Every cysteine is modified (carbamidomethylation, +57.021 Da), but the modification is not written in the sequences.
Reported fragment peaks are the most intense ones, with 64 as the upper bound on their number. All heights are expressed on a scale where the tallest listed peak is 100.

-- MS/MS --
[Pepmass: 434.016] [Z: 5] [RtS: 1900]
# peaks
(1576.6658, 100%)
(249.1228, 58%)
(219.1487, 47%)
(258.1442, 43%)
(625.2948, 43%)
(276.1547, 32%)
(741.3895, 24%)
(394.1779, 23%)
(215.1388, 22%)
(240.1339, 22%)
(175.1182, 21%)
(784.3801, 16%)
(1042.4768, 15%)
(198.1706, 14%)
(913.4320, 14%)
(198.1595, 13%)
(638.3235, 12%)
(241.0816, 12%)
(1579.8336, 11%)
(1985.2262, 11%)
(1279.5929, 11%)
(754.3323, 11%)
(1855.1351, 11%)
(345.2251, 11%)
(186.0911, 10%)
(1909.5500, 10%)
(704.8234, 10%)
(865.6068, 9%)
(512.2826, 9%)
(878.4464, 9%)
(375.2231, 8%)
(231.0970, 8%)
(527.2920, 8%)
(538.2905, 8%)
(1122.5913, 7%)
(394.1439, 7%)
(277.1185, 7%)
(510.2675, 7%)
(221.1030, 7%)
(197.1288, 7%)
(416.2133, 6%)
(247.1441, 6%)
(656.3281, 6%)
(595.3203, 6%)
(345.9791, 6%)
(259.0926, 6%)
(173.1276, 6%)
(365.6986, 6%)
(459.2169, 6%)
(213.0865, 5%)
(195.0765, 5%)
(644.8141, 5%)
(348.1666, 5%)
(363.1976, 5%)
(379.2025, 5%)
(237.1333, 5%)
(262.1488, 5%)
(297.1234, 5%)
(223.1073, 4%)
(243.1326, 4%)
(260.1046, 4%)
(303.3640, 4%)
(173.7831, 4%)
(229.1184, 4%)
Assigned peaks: 276.1547 is y2 | 375.2231 is y3 | 512.2826 is y4 | 741.3895 is y6 | 878.4464 is y7 | 247.1441 is b2 | 644.8141 is b10++ | 258.1442 is y2-H2O | 704.8234 is b11-NH3++ | 219.1487 is a2 | 527.2920 is int. EIRQ
Match: VFEEIRQEQEHTQHVEK, high
Chemical formula: C93H144N28O32
Matched intensity: 24%
Bond coverage: 6 of 16
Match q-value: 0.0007
Residues whose order the peaks leave open: V1-F2, E3-E10, T12-Q13, E16-K17

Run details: The sample derives from Schistosoma mansoni. Experimental condition: material: esophageal fragment of adult worm; time: adult, 45 days after mouse infection. Digestion: trypsin. Measured on Q Exactive HF.